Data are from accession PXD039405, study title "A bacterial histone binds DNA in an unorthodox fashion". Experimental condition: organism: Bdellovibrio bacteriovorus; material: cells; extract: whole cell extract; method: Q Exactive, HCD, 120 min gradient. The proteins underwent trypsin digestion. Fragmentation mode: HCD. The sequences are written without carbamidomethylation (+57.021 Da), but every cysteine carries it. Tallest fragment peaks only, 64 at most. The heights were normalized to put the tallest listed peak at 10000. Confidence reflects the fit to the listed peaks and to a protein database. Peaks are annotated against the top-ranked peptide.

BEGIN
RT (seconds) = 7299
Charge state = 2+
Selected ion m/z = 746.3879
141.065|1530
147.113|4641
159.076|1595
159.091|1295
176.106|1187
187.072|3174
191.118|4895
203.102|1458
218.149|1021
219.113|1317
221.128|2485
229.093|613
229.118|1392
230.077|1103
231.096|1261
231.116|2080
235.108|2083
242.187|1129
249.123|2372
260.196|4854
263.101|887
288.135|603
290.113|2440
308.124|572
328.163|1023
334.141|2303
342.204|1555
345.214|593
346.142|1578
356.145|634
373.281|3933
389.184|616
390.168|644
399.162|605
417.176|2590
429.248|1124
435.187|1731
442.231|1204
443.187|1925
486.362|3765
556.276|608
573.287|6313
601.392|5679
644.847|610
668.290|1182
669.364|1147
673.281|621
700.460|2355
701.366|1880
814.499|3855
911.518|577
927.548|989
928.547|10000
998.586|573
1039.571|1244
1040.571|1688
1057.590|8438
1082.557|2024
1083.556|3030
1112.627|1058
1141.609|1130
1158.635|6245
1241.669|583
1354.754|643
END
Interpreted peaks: 147.113 = y1; 159.076 = a2; 187.072 = b2; 203.102 = internal TE-28; 221.128 = internal FT-28; 229.093 = internal NN; 229.118 = internal DL; 231.096 = internal TE; 235.108 = internal DF-28; 242.187 = y2-18; 249.123 = internal FT; 260.196 = y2; 263.101 = internal DF; 328.163 = internal NNV; 334.141 = b3; 342.204 = internal DLL; 373.281 = y3; 417.176 = b4-18; 435.187 = b4; 442.231 = internal NVDL; 443.187 = internal NNVD; 486.362 = y4; 601.392 = y5; 644.847 = y11-17^2; 700.460 = y6; 814.499 = y7; 911.518 = y8-17; 928.547 = y8; 1039.571 = y9-18; 1040.571 = y9-17; 1057.590 = y9; 1141.609 = y10-17; 1158.635 = y10
Proposed sequence: ADFTENNVDLLLK
Posterior probability: 99%
Modifications: none | Theoretical neutral mass: 1490.7617 Da | Mass error: -0.3 ppm | Explained intensity: 67% | Bonds covered: 11 of 12 | From protein: Carbamoyl phosphate synthase large subunit (carB, A0A1Z3NB39) | Position in protein: 468-480 | Species: Bdellovibrio bacteriovorus | Neutral mass: 1490.761 Da | Order taken from the database: A1-D2
Apparently also in the isolation window: AFNDTWM(+15.99)IENALLKPEEAK/3 at m/z 746.04, with 218.149 = y2; 219.113 = b2; 573.287 = y5; 927.548 = y8; 998.586 = y9; 1112.627 = y10; 1241.669 = y11; 1354.754 = y12